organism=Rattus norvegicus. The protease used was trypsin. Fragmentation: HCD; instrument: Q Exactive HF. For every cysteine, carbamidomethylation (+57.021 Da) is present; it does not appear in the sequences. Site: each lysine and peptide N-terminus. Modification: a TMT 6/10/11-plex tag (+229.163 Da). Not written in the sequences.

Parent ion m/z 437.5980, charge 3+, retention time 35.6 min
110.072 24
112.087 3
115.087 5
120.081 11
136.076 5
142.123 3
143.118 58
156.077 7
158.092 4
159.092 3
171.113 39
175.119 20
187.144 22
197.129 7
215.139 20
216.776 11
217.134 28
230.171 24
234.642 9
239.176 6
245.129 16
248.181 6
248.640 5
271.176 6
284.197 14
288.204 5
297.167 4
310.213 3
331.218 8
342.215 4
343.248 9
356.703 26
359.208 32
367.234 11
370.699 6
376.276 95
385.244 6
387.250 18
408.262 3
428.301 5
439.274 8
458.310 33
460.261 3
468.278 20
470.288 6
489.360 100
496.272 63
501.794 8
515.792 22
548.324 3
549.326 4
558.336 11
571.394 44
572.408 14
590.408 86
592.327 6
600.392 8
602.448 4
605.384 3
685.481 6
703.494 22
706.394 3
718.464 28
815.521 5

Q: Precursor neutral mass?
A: Mass (neutral) 1309.772 Da, computed as (m/z − 1.00728) × 3.

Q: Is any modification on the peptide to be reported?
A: No, none.

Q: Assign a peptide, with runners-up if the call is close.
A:
  EHPFIVALR 0.99

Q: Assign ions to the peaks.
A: 110.072 (immonium H); 112.087 (immonium R-NH3); 120.081 (immonium F); 158.092 (y1-NH3); 175.119 (y1); 230.171 (cleaved tag); 248.640 (b2^2+); 271.176 (y2-NH3); 284.197 (IVA internal); 288.204 (y2); 297.167 (b3^2+); 331.218 (a1); 342.215 (y3-NH3); 370.699 (b4^2+); 408.262 (y7^2+); 458.310 (y4); 468.278 (a2); 496.272 (b2); 571.394 (y5); 718.464 (y6); 815.521 (y7)

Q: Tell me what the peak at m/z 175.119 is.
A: The signal at m/z 175.119 is annotated y1: the last residue (R), charge 1+.

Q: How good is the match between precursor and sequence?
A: The theoretical m/z is 437.5976, which gives an error of +0.9 ppm.

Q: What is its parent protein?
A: Probable ATP-dependent RNA helicase DDX59 (Ddx59, Q66HG7), residues 170 to 178.